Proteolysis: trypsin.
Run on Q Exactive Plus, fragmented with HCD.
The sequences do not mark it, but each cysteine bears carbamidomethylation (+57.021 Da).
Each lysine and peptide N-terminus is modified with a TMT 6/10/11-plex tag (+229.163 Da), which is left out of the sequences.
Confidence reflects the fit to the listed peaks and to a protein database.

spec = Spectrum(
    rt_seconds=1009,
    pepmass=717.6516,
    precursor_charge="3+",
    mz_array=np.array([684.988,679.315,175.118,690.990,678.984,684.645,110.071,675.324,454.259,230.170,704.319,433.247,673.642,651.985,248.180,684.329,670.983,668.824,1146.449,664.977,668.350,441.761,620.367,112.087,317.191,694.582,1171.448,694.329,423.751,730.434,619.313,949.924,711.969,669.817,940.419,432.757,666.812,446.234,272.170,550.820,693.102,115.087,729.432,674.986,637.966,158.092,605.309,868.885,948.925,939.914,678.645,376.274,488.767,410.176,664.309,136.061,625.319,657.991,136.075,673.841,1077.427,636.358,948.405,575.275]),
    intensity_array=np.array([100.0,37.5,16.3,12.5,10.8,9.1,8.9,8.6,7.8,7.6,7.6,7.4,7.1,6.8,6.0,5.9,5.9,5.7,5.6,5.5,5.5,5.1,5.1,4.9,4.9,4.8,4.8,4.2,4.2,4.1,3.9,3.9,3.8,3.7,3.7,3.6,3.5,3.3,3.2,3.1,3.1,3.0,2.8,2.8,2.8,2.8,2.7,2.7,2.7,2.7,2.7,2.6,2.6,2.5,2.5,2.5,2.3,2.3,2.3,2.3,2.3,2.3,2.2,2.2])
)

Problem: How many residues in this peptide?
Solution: Number of residues: 15.

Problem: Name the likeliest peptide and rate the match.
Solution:
1) MAYRRS[+79.9663]EEDEEEAAR, probability 99%

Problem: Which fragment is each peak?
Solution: 175.118 y1, 317.191 y3, 446.234 y4, 575.275 y5, 704.319 y6, 410.176 y7^2, 1077.427 y9, 454.259 b5^2, 158.092 y1-NH3, 1146.449 y10-H3PO4, 488.767 b6-H3PO4^2, 675.324 b9-H3PO4^2, 868.885 b12-H3PO4^2, 684.988 parent-H3PO4^3, 711.969 parent-NH3^3, 112.087 Imm-R-NH3, 136.075 Imm-Y, 230.170 tag ion

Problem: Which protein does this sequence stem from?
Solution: Caldesmon 1a isoform X1 (cald1a, A0AC58J5D2), residues 26 to 40.